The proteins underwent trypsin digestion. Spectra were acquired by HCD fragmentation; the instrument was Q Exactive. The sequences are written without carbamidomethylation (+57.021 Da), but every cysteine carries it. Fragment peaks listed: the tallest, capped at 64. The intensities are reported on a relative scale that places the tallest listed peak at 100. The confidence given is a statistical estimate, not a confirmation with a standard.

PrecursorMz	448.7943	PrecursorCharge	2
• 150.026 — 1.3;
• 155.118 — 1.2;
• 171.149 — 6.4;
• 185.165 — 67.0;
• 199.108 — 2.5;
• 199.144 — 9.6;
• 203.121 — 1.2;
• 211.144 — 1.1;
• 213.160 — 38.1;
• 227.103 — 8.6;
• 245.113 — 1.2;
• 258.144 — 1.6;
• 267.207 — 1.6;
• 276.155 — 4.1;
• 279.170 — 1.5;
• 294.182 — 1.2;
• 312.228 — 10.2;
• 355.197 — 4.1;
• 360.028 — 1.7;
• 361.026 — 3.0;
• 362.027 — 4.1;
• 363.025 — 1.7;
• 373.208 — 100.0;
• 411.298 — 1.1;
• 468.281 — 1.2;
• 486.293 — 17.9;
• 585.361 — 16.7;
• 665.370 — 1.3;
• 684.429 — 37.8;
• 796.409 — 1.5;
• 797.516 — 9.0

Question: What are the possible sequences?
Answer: VLVVIPEK (99%)

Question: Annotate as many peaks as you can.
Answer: int. VV-CO at 171.15 | a2 at 185.17 | int. PE-CO at 199.11 | int. VV at 199.14 | int. IP at 211.14 | b2 at 213.16 | int. PE at 227.10 | y2-H2O at 258.14 | y2 at 276.16 | b3 at 312.23 | y3-H2O at 355.20 | y3 at 373.21 | b4 at 411.30 | y4-H2O at 468.28 | y4 at 486.29 | y5 at 585.36 | y6 at 684.43 | y7 at 797.52

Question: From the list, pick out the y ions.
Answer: y2, y3, y4, y5, y6 and y7.

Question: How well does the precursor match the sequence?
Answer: Since the calculated m/z is 448.7944, the error works out to -0.2 ppm.